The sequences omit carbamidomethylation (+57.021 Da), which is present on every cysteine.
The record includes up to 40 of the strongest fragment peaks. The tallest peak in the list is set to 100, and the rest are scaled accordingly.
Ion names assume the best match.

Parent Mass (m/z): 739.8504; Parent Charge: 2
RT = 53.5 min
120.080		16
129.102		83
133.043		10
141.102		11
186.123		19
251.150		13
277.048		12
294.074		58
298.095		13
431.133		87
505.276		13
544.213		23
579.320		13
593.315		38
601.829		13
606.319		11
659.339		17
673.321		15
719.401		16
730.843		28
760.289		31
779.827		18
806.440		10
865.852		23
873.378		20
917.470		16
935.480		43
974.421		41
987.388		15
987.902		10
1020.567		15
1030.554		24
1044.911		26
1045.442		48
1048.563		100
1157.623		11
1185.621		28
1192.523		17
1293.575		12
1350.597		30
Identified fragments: {"imm F": 120.080, "imm C(cam)": 133.043, "b2": 186.123, "int(LH)": 251.150, "y2": 294.074, "int(HC)": 298.095, "y3": 431.133, "b5": 505.276, "y4": 544.213, "b11 2+": 593.315, "b6": 606.319, "b7": 719.401, "precursor-H2O 2+": 730.843, "y6": 760.289, "b8": 806.440, "y7": 873.378, "b9-H2O": 917.470, "b9": 935.480, "y8": 974.421, "a10": 1020.567, "b10-H2O": 1030.554, "b10": 1048.563, "a11": 1157.623, "b11": 1185.621, "y10": 1192.523, "y11": 1293.575, "y12": 1350.597}
What it could be:
1. KGTFATLSELHCD, 0.99
PTMs: only the fixed ones | Chemical formula: C63H99N17O22S | Calculated mass: 1477.6871 Da | Mass error: -0.6 ppm | Bonds covered: 10 of 12 | Source protein: Hemoglobin subunit beta (HBB, P68871) | Position in protein: 83-95 | Residues the ladder does not order: F4-A5, C12-D13

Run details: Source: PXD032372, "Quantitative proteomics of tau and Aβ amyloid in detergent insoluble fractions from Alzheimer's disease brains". Organism of origin: Homo sapiens. Recorded for this sample: material: frontal cortex; clinical group: Alzheimer's disease. Proteolysis was carried out with Lys-N. How were the spectra acquired? On Orbitrap Eclipse, using HCD.